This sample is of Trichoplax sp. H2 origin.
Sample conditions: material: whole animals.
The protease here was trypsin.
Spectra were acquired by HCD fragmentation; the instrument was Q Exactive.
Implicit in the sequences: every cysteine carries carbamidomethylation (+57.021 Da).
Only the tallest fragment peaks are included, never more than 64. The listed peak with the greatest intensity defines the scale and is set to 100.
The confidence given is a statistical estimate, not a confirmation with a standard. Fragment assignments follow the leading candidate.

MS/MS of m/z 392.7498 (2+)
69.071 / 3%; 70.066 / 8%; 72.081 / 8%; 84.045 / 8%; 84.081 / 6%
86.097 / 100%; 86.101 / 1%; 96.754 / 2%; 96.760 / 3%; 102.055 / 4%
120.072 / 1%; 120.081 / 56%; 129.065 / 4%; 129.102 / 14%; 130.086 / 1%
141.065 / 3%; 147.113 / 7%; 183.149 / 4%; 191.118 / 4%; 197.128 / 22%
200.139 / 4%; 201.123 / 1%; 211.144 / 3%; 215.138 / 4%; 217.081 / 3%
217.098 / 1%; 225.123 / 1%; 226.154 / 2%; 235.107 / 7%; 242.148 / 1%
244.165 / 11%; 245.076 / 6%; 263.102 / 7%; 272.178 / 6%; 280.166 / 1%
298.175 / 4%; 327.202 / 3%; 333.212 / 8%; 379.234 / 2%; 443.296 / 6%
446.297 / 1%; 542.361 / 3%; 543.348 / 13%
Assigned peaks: 70.07 [immonium P]; 72.08 [immonium V]; 84.08 [immonium K-NH3]; 86.10 [immonium L/I]; 129.07 [b2]; 129.10 [y1-H2O]; 130.09 [y1-NH3]; 147.11 [y1]; 183.15 [internal IP-CO]; 201.12 [internal IS]; 211.14 [internal IP]; 215.14 [y4-NH3(2+)]; 242.15 [b3]; 272.18 [y5(2+)]; 280.17 [internal PIS-H2O]; 298.18 [internal PIS]; 333.21 [y3]; 446.30 [y4]; 543.35 [y5]
Candidate sequences:
1. AGIPISVK (secure, 98%)
Molecular formula: C36H65N9O10
Error: -0.5 ppm
Cleavages seen: 5 of 7
Source protein: Argininosuccinate synthase (TRIADDRAFT_21771, B3RNC9)
Location: 230-237
Measured neutral mass: 783.485 Da